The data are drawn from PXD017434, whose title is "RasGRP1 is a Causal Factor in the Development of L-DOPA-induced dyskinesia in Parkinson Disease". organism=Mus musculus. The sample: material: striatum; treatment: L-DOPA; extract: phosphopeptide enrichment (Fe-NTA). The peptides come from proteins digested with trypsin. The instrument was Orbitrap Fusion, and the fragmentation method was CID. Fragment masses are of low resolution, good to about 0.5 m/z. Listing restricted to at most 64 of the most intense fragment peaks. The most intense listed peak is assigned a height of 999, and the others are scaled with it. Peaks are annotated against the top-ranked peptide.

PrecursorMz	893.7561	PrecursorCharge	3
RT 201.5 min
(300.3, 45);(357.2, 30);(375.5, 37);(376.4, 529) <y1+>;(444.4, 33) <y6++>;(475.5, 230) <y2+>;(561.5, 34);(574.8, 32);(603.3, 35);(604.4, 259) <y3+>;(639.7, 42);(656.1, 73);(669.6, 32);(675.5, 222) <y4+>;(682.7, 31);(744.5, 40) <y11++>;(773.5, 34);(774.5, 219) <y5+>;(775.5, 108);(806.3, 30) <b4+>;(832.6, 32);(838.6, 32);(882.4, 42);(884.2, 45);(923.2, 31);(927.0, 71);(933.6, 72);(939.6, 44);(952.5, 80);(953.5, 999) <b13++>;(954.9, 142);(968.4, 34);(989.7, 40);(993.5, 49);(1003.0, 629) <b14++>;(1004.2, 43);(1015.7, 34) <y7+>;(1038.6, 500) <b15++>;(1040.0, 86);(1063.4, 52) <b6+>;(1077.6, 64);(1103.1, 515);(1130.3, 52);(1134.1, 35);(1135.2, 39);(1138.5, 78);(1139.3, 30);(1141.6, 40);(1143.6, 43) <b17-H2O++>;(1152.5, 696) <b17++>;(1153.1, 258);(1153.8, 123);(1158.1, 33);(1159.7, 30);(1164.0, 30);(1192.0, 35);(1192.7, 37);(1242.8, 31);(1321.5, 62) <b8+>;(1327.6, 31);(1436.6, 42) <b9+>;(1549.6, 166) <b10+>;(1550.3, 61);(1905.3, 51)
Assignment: (+229.16)-MDSY(+79.97)EQEEDIDQIVAEVK(+229.16)
Conf.: 90%
Could also be: (+229.16)-MDS(+79.97)YEQEEDIDQIVAEVK(+229.16) (10%)
Cleavages seen: 13 of 17; Organism: Mus musculus; Stretches of unproven order: M1-Y4, E5-Q6